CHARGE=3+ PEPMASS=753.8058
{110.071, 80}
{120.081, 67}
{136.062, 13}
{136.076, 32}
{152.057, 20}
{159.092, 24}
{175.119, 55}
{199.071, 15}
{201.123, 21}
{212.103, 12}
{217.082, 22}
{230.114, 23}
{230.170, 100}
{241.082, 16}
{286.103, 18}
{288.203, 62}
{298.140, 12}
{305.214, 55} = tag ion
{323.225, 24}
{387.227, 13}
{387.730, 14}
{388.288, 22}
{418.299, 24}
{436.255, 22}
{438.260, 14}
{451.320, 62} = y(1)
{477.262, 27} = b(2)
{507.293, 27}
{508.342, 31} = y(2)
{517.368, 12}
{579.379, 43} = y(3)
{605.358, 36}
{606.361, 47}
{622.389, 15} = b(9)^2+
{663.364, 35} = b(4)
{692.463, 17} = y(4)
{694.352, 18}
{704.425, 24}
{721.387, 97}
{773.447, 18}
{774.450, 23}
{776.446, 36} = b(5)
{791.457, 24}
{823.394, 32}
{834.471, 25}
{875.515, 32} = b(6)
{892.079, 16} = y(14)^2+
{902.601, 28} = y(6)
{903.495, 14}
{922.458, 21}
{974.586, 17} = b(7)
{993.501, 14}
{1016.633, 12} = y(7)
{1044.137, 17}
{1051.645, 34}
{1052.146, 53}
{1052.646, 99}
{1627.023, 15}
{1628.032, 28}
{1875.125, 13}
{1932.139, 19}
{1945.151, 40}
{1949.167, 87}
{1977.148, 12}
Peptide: [+304.2071]-GDSVIVVLRNPLIAGK[+304.2071] [0.99]
Monoisotopic mass: 2258.3971 Da
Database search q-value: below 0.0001
Species: Homo sapiens
Neutral mass: 2258.396 Da
Order taken from the database: G1-D2, S3-V4, L8-R9, P11-L12

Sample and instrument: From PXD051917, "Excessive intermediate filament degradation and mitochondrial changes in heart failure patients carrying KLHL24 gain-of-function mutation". The material is from Homo sapiens. The study asks how a gain-of-function mutation in the ubiquitin ligase adaptor KLHL24 causes heart failure. It compares patient-derived induced pluripotent stem cell cardiomyocytes carrying the mutation with gene-repaired isogenic controls by TMT proteomics, and patient left ventricle tissue with control tissue by label-free proteomics. Digestion: trypsin. Mass spectrometer: Orbitrap Exploris 480. Fragmentation method: HCD.